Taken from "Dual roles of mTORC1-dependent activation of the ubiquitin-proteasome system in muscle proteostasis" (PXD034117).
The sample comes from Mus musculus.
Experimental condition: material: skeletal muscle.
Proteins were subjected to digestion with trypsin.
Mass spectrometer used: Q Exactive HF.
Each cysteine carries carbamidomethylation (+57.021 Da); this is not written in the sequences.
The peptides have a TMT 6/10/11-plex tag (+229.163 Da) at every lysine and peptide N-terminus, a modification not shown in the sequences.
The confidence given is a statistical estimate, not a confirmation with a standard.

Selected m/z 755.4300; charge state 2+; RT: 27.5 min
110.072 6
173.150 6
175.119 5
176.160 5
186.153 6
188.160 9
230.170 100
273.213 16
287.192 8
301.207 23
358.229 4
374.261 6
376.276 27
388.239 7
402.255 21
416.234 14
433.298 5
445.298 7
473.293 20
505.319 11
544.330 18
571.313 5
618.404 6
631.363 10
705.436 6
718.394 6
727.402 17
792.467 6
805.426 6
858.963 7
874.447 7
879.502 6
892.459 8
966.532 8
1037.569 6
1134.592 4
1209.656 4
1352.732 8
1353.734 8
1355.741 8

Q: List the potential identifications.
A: ATAASSSSLEK (confidence 99%)

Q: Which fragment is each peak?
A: y1 +K = 376.276, y2 +E = 505.319, y3 +L = 618.404, y4 +S = 705.436, y5 +S = 792.467, y6 +S = 879.502, y7 +S = 966.532, y8 +A = 1037.569, y10 +TA = 1209.656, b1 +A = 301.207, b2 +T = 402.255, b3 +A = 473.293, b4 +A = 544.330, b5 +S = 631.363, b6 +S = 718.394, b7 +S = 805.426, b8 +S = 892.459, b10 +LE = 1134.592, b8-H2O = 874.447, a1 = 273.213, a2 = 374.261, a3 = 445.298, whole tag = 230.170

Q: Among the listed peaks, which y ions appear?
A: y1, y2, y3, y4, y5, y6, y7, y8 and y10.

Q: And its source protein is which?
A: Actin, cytoplasmic 2 (Actg1, P63260), residues 228 to 238 (other genes whose proteins hold it: 6).

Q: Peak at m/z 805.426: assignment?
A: The peak at m/z 805.426 is assigned to b7, which represents the first 7 residues (ATAASSS), charge 1+.